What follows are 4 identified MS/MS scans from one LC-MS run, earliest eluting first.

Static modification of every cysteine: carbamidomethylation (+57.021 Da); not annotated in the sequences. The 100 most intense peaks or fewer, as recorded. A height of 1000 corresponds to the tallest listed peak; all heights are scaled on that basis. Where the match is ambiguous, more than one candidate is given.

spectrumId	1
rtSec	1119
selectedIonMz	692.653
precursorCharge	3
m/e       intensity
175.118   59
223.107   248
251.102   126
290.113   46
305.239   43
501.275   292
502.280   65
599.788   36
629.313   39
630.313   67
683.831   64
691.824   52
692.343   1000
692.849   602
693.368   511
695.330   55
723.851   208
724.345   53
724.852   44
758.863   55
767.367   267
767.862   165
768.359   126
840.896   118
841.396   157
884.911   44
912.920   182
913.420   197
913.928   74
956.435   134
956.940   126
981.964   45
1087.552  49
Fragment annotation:
y1	175.12
a2	223.11
b2	251.10
b3-H2O	290.11
y4	501.28
y4 isotope	502.28
y10-NH3^2	599.79
y5	630.31
y12^2	695.33
y13^2	723.85
y14^2	767.37
y14^2 isotope	767.86
y14^2 2nd isotope	768.36
y15^2	840.90
y15^2 isotope	841.40
y17^2	912.92
y17^2 isotope	913.42
y17^2 2nd isotope	913.93
y18^2	956.44
y18^2 isotope	956.94
y9	1087.55
Top hit: YSGSFSGSSQSNQKEPTQR as its M+1 isotope
Certainty: 0.99
Formula: C85H131N27O34; Theoretical neutral mass: 2073.9352 Da; Intensity explained: 52%; Backbone bonds with an ion: 10 of 18; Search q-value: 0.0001

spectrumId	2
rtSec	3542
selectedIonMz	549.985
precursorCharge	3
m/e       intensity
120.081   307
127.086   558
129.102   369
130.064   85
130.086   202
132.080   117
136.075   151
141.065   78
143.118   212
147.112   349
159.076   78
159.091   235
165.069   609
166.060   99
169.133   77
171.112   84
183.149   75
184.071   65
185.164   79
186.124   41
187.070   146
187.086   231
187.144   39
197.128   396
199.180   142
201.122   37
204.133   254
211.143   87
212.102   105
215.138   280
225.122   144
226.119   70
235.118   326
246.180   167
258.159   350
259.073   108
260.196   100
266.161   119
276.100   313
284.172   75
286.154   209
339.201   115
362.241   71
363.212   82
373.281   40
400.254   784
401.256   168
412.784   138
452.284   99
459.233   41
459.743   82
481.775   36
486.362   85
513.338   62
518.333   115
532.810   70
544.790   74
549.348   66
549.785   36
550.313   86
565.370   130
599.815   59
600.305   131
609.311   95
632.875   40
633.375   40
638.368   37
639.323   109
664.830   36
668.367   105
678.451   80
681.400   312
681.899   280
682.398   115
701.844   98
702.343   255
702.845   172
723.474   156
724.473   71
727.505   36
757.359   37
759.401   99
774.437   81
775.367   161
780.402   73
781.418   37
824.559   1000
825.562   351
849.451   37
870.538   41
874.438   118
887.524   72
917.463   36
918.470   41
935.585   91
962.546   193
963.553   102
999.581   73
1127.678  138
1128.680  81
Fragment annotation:
imm. F	120.08
y1-H2O	129.10
y1-NH3	130.09
y1	147.11
imm. W	159.09
y2-H2O	186.12
y2	204.13
a2	258.16
b2	286.15
y7^2	362.24
int(PHK)	363.21
y4	400.25
y4 isotope	401.26
y5	513.34
y11^2	632.88
y11^2 isotope	633.38
int(PHKEF)	639.32
y12^2	681.40
y12^2 isotope	681.90
y12^2 2nd isotope	682.40
y7	723.47
y7 isotope	724.47
y13^2	774.44
y8	870.54
y9	999.58
y10	1127.68
y10 isotope	1128.68
Top hit: VWPHKEFPLIPVGK as its M+1 isotope
Certainty: 0.99
Formula: C82H123N19O17; Theoretical neutral mass: 1645.9344 Da; Intensity explained: 33%; Backbone bonds with an ion: 11 of 13; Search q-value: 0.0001

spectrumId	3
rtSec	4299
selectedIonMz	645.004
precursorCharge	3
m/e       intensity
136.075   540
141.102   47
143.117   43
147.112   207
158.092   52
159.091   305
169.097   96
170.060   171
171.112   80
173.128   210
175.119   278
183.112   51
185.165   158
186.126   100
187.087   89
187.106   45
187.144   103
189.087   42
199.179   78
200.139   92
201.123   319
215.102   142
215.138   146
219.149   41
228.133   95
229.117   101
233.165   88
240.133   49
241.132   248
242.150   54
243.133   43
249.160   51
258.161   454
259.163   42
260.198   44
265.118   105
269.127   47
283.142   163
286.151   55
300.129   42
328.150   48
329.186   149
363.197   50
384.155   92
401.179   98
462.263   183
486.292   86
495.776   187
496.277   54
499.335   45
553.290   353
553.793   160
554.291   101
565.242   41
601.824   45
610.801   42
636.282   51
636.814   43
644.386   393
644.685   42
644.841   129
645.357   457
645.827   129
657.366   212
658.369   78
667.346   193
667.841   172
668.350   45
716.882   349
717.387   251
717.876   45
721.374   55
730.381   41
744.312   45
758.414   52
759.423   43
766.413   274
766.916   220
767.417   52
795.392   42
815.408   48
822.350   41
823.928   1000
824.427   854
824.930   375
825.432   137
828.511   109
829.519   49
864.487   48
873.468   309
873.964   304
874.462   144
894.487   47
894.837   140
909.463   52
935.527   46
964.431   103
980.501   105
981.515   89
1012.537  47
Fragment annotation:
imm. Y	136.08
y1-NH3	158.09
imm. W	159.09
y1	175.12
int(VD-CO)	187.11
int(ID-CO)	201.12
int(VD)	215.10
int(ID)	229.12
a2	258.16
a2 isotope	259.16
int(TY)	265.12
b2	286.15
b3	401.18
y8^2	495.78
y8^2 isotope	496.28
y9^2	553.29
y9^2 isotope	553.79
y9^2 2nd isotope	554.29
y10^2	610.80
y11^2	667.35
y12^2	716.88
y12^2 isotope	717.39
y6	721.37
y13^2	766.41
y13^2 isotope	766.92
y13^2 2nd isotope	767.42
y14-NH3^2	815.41
y14^2	823.93
y14^2 isotope	824.43
y14^2 2nd isotope	824.93
y14^2 3rd isotope	825.43
y15^2	873.47
y15^2 isotope	873.96
y15^2 2nd isotope	874.46
Top hit: WVDVVIDDRLPTYQGR as its M+1 isotope
Certainty: 0.99
Formula: C87H134N24O26; Theoretical neutral mass: 1930.9901 Da; Intensity explained: 56%; Backbone bonds with an ion: 10 of 15; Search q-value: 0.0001

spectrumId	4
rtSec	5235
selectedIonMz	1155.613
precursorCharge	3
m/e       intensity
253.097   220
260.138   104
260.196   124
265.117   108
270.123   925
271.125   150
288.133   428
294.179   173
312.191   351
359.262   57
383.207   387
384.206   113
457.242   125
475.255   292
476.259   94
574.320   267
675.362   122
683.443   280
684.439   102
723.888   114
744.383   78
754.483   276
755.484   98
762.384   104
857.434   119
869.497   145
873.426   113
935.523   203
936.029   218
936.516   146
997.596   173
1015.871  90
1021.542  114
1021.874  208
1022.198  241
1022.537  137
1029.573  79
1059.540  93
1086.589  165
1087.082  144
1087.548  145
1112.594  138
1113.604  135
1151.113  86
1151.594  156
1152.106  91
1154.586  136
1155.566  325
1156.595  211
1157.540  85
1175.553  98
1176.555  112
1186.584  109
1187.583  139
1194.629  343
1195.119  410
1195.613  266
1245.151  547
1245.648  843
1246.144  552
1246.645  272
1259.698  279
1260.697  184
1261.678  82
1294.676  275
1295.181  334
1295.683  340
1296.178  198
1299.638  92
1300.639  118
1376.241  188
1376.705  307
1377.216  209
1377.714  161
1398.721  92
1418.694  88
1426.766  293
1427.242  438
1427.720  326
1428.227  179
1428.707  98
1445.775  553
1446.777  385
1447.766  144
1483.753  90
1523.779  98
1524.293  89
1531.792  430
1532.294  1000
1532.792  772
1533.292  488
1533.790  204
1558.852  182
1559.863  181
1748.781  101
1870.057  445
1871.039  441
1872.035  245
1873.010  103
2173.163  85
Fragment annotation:
a2	260.14
y2	260.20
int(TY)	265.12
b2-H2O	270.12
b2-H2O isotope	271.13
b2	288.13
int(TIP-H2O)	294.18
int(TIP)	312.19
y3	359.26
b3-H2O	383.21
b3-H2O isotope	384.21
int(PITY)	475.26
int(PITY) isotope	476.26
int(PITYV)	574.32
y6	683.44
y7	754.48
y7 isotope	755.48
y8	869.50
y16^2	935.52
y16^2 isotope	936.03
y9	997.60
y27^3	1021.54
y27^3 isotope	1021.87
y18^2	1029.57
y19^2	1086.59
y19^2 isotope	1087.08
y20^2	1151.11
y21^2	1194.63
y22^2	1245.15
y22^2 isotope	1245.65
y22^2 2nd isotope	1246.14
y22^2 3rd isotope	1246.65
y11	1259.70
y11 isotope	1260.70
y23^2	1294.68
y23^2 isotope	1295.18
y23^2 2nd isotope	1295.68
y23^2 3rd isotope	1296.18
y24^2	1376.24
y25^2	1426.77
y12	1445.78
y12 isotope	1446.78
y27^2	1531.79
y27^2 isotope	1532.29
y27^2 2nd isotope	1532.79
y27^2 3rd isotope	1533.29
y13	1558.85
y13 isotope	1559.86
y16	1870.06
Top hit: WTIPITYVTSENSTPTLIWFDKDAPNLVIK as its M+2 isotope
Certainty: 0.99
Formula: C163H248N36O47; Theoretical neutral mass: 3461.8123 Da; Intensity explained: 65%; Backbone bonds with an ion: 20 of 29; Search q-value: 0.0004

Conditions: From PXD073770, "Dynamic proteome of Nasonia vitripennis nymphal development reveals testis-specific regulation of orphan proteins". In terms of species, the sample is from Nasonia vitripennis. Digestion was done with trypsin. The instrument in this experiment was Q Exactive HF.